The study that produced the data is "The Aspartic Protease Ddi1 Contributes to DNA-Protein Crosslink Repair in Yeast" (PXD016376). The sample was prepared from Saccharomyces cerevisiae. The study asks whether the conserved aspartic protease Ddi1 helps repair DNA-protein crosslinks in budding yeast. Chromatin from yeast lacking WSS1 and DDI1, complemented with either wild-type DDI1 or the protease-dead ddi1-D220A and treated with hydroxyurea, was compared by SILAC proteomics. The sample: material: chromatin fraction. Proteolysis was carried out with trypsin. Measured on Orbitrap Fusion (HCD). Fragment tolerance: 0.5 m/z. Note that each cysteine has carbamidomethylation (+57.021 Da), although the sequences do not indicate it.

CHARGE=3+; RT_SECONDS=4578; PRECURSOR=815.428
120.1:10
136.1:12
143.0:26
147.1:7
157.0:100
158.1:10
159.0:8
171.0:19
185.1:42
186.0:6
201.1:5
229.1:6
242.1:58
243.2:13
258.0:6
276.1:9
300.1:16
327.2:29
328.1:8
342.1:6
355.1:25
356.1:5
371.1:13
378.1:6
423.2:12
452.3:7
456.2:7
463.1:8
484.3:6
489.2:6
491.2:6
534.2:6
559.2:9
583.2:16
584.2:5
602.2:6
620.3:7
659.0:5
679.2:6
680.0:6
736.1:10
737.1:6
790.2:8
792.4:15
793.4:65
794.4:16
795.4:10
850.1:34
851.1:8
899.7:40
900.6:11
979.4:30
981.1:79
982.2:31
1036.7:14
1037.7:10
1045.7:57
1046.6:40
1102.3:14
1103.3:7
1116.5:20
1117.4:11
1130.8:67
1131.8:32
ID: ALGLEYVDLLLQHWPLCFEK
Estimated confidence: 0.99
Other candidates: none found
Mods: only the fixed ones; Molecular formula: C116H174N26O30S; Monoisotopic mass: 2443.2610 Da; Backbone bonds with an ion: 15 of 19; Protein match: D-arabinose dehydrogenase [NAD(P)+] heavy chain (ARA1, P38115); Protein positions: 119-138; Residues the ladder does not order: A1-L2, L10-Q12, P15-L16
Assignments: immonium F = 120.1; immonium Y = 136.1; y1 = 147.1; a2 = 157.0; b2 = 185.1; b3 = 242.1; y2-H2O = 258.0; y2 = 276.1; a4 = 327.2; b4 = 355.1; b4 M+1 = 356.1; y3 = 423.2; a5 = 456.2; b5 = 484.3; y8++ = 559.2; y4 = 583.2; y4 M+1 = 584.2; y11++ = 736.1; y12++ = 792.4; y6 = 793.4; y6 M+1 = 794.4; y13++ = 850.1; y14++ = 899.7; y7 = 979.4; y15++ = 981.1; y16-H2O++ = 1036.7; y16++ = 1045.7; y17++ = 1102.3; y8 = 1116.5; y8 M+1 = 1117.4; y18++ = 1130.8